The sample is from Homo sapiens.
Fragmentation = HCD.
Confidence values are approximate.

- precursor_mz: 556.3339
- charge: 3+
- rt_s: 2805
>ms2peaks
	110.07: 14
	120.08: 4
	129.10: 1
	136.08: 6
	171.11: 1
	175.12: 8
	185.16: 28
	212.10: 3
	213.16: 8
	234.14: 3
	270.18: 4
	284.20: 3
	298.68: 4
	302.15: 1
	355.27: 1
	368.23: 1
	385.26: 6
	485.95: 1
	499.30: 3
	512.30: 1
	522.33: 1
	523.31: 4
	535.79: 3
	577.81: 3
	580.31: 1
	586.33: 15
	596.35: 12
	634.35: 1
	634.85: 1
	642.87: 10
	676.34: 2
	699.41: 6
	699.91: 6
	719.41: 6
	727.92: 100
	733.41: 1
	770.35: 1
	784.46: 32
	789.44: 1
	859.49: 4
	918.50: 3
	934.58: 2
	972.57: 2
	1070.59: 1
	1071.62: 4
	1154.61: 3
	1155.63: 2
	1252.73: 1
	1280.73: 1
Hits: {"VLGLLPRGQHPNPLR": "very high, 99%"}
Elemental formula: C75H127N25O18 | Calculated monoisotopic mass: 1665.9791 Da | Error: +0.5 ppm | Cleavages seen: 11 of 14 | Neutral mass: 1665.980 Da | Stretches of unproven order: P6-R7, G8-Q9, P13-L14
Peak identities: y1+ +R (175.12), y3+ +PL (385.26), y4+ +N (499.30), y5+ +P (596.35), y5++ (298.68), y6+ +H (733.41), y8+ +GQ (918.50), y10++ +PR (586.33), y11++ +L (642.87), y12++ +L (699.41), y13++ +G (727.92), y14++ +L (784.46), b2+ +VL (213.16), b3+ +G (270.18), b9+ (934.58), y3-NH3+ (368.23), y10-NH3+ (1154.61), y10-NH3++ (577.81), y11-NH3++ (634.35), y13-NH3++ (719.41), a2+ (185.16), internal-LG (171.11), internal-PN (212.10), internal-LGL (284.20), imm(H) (110.07), y11-NH3++ iso1 (634.85), y12++ iso1 (699.91)